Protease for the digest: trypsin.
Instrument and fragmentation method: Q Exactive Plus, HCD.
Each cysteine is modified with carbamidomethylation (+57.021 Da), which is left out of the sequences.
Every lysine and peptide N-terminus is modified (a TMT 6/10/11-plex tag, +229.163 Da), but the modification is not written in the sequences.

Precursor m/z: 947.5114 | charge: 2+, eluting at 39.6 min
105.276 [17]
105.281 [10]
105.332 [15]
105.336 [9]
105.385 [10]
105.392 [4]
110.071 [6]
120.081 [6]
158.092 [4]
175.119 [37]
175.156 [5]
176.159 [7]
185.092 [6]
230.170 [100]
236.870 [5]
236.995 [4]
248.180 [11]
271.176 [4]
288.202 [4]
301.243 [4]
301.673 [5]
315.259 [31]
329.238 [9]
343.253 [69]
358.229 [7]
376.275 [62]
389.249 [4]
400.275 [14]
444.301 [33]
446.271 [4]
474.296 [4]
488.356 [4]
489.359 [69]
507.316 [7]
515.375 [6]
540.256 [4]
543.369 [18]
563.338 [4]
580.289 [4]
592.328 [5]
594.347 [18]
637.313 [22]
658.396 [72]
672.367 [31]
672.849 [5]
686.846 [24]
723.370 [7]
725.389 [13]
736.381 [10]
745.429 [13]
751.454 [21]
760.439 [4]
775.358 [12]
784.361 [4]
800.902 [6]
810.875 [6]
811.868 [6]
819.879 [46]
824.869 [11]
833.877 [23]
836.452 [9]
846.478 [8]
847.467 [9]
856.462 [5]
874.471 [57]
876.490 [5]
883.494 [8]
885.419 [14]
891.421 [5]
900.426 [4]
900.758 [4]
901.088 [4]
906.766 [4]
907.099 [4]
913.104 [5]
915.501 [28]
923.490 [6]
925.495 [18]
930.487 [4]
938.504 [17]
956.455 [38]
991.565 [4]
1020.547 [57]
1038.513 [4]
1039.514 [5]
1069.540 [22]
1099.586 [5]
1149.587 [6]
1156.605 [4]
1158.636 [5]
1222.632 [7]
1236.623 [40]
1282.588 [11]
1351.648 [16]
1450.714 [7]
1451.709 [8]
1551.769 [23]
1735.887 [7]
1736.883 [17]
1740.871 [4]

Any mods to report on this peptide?
No, there is none to report.

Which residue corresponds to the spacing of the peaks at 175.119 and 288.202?
The distance between the peaks is 113.083, which fits the residue mass of leucine or isoleucine (L/I), 113.084.

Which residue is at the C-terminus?
Arginine (R)

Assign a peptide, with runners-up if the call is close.
1) ITVDSEPGAGTTFTIR (prob. 99%)

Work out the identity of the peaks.
  175.119 y1
  288.202 y2
  389.249 y3
  923.490 y9
  1020.547 y10
  1149.587 y11
  1236.623 y12
  1351.648 y13
  1450.714 y14
  1551.769 y15
  343.253 b1
  444.301 b2
  543.369 b3
  658.396 b4
  745.429 b5
  874.471 b6
  1099.586 b9
  1156.605 b10
  158.092 y1-17
  271.176 y2-17
  856.462 b6-18
  315.259 a1
  515.375 a3
  846.478 a6
  938.504 precursor-18^2
  120.081 immonium F
  230.170 intact tag
  1451.709 y14 13C

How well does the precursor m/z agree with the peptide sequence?
Referenced to the computed m/z of 947.5096, the error is +1.9 ppm.

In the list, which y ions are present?
y1, y2, y3, y9, y10, y11, y12, y13, y14 and y15.

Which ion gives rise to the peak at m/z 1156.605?
The signal at m/z 1156.605 corresponds to b10, namely the first 10 residues (ITVDSEPGAG), charge 1+.

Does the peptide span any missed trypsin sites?
Zero.